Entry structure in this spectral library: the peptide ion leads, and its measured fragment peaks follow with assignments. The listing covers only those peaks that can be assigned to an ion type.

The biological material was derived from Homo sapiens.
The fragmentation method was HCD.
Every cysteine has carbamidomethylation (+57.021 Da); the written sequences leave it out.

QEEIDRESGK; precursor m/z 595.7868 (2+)
129.10	510 [y1-H2O]
130.09	164 [y1-NH3]
147.11	170 [y1]
240.10	209 [b2-H2O]
241.08	215 [b2-NH3]
291.17	124 [y3]
369.14	53 [b3-H2O]
467.24	58 [y8++]
522.74	192 [b9++]
576.31	245 [y5]
586.78	670 [p-H2O++]
587.28	999 [p-NH3++]
673.33	53 [y6-H2O]
674.31	56 [y6-NH3]
691.35	221 [y6]
754.34	55 [b6-NH3]
804.42	157 [y7]
915.45	52 [y8-H2O]
933.47	362 [y8]
1027.44	171 [b9-NH3]
ID confidence: 99%

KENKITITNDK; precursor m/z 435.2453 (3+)
129.10	539 [y1-H2O]
130.09	82 [y1-NH3]
147.11	148 [y1]
187.15	144 [internal-IT-CO]
197.13	301 [internal-IT-H2O]
215.14	209 [internal-IT]
240.14	224 [b2-H2O]
258.15	68 [b2]
262.14	211 [y2]
331.13	91 [internal-TND]
359.16	57 [y3-NH3]
376.19	221 [y3]
460.21	63 [y4-NH3]
477.23	999 [y4]
572.31	58 [y5-H2O]
590.32	396 [y5]
691.37	255 [y6]
804.45	105 [y7]
ID confidence: 99%